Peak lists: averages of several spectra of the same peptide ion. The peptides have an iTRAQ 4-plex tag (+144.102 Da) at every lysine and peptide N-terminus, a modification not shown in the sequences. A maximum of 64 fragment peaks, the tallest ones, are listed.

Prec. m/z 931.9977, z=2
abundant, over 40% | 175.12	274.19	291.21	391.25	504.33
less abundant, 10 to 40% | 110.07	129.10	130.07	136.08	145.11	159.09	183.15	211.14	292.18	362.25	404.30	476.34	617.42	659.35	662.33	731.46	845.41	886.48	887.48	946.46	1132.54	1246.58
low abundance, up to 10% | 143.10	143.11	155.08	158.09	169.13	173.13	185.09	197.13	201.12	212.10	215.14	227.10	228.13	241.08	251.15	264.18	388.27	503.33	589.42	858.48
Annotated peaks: y1 +R = 175.12 | y2 +V = 274.19 | y6 = 659.35 | y8 +GE = 845.41 | y9 +T = 946.46 | y10 +W = 1132.54 | y11 +N = 1246.58 | b1 +F = 292.18 | b2 +V = 391.25 | b3 +L = 504.33 | b4 +I = 617.42 | b5 +N = 731.46 | y1-NH3 = 158.09 | a1 = 264.18 | a3 = 476.34 | a4 = 589.42 | IN internal = 228.13 | W immonium = 159.09 | intact tag = 145.11
Shortlist: {"FVLINWTGEGVNDVR": "99%"}
Modified residues: only the fixed ones | Elemental formula: C82[13C]3H131N22[15N]O24 | Bond coverage: 10 of 14

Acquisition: The sample was sourced from Plasmodium falciparum. Method used for fragmentation: HCD.